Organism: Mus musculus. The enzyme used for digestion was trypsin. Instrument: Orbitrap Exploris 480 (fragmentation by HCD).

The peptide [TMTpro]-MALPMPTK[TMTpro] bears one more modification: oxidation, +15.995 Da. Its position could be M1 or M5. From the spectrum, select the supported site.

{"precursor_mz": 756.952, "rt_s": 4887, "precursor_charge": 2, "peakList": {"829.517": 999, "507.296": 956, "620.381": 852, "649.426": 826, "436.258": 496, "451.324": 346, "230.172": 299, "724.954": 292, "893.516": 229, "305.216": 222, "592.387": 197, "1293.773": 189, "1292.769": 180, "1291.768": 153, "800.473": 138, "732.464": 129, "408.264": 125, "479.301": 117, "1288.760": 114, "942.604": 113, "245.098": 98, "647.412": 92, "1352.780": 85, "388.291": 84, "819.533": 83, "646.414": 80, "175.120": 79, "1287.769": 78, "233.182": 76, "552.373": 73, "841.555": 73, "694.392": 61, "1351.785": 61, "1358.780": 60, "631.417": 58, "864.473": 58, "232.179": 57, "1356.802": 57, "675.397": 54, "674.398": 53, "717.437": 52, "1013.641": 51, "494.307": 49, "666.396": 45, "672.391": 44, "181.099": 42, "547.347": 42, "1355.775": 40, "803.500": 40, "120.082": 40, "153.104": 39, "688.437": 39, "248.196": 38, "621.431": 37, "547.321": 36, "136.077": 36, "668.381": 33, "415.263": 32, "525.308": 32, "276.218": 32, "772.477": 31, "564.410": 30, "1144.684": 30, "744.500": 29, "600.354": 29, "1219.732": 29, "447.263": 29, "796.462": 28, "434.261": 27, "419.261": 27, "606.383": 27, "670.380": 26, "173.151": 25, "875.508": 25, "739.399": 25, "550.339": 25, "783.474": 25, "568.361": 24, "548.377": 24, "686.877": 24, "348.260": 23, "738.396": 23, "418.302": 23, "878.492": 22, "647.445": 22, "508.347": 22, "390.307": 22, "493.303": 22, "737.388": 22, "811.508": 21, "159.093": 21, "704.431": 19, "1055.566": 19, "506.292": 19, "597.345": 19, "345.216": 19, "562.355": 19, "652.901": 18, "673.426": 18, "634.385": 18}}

Looking at b1+ at 436.258, b2+ at 507.296 and b3+ at 620.381, the match is with M5, not with M1. [TMTpro]-MALPM[Oxidation]PTK[TMTpro], modified at M5.

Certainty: secure
Ions assigned: 451.324 (y1+) | 552.373 (y2+) | 649.426 (y3+) | 796.462 (y4+) | 893.516 (y5+) | 447.263 (y5++) | 436.258 (b1+) | 507.296 (b2+) | 620.381 (b3+) | 717.437 (b4+) | 864.473 (b5+) | 631.417 (y3-H2O+) | 732.464 (y4-CH4SO+) | 829.517 (y5-CH4SO+) | 875.508 (y5-H2O+) | 415.263 (y5-CH4SO++) | 942.604 (y6-CH4SO+) | 1013.641 (y7-CH4SO+) | 800.473 (b5-CH4SO+) | 408.264 (a1+) | 479.301 (a2+) | 592.387 (a3+) | 724.954 (prec-CH4SO++) | 245.098 (int(PM[Oxidation])) | 305.216 (tag ion)